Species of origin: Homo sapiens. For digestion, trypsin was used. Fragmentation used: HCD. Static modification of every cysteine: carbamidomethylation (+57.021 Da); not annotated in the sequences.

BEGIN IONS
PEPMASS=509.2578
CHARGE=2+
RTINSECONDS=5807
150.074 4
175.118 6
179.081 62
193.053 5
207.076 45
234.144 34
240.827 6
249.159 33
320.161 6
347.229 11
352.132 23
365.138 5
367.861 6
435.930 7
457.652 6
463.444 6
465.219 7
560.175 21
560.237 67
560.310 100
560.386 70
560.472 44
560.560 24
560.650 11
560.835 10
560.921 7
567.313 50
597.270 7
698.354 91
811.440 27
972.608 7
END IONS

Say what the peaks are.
[(179.081, "a1"), (207.076, "b1"), (234.144, "y2"), (320.161, "b2"), (347.229, "y3"), (352.132, "MGY internal"), (465.219, "IMGY internal"), (567.313, "y5"), (698.354, "y6"), (811.440, "y7")]

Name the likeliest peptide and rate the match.
(carb)-YIMGYISK
Confidence: high

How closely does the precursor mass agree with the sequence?
Expected m/z 509.2573; deviation +0.9 ppm.

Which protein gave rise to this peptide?
Unconventional myosin-If (MYO1F, O00160), residues 122 to 129.

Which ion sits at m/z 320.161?
The peak at m/z 320.161 is the ion b2, which here means the first 2 residues (YI), charge 1+.

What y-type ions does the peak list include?
y2, y3, y5, y6 and y7.